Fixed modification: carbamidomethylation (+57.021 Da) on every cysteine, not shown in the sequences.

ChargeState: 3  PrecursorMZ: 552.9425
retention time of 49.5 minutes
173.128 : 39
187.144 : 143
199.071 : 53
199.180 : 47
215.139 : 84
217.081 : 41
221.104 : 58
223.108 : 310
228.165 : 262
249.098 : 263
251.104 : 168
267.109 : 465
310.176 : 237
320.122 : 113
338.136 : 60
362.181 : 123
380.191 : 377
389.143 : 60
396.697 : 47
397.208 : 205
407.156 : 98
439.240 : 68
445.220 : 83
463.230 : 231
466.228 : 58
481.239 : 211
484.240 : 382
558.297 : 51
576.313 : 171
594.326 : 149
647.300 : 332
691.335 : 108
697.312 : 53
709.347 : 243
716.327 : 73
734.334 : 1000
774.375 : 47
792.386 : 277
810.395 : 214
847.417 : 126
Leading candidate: EHITLDTLSYSSYK, probability 99%
Mass error: +0.8 ppm | Bond coverage: 11 of 13 | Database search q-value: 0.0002 | Organism: Homo sapiens | Measured neutral mass: 1655.806 Da | Order not shown by the fragments: E1-H2, Y13-K14
Peak annotations:
y2	310.18
y3	397.21
y4	484.24
y5	647.30
y6	734.33
y7	847.42
b2	267.11
b3	380.19
b4	481.24
b5	594.33
b6	709.35
b7	810.40
y4-H2O	466.23
y6-H2O	716.33
b2-H2O	249.10
b3-H2O	362.18
b4-H2O	463.23
b5-H2O	576.31
b6-H2O	691.34
b7-H2O	792.39
b7-H2O 2+	396.70
internal-IT-CO	187.14
internal-DT-H2O	199.07
internal-IT	215.14
internal-DT	217.08
internal-SY-CO	223.11
internal-SY	251.10
internal-SYS-H2O	320.12
internal-SYS	338.14

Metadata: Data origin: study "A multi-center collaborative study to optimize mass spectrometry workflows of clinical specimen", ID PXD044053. Origin (species): Homo sapiens. Proteins were digested with trypsin. Fragmentation was done with HCD.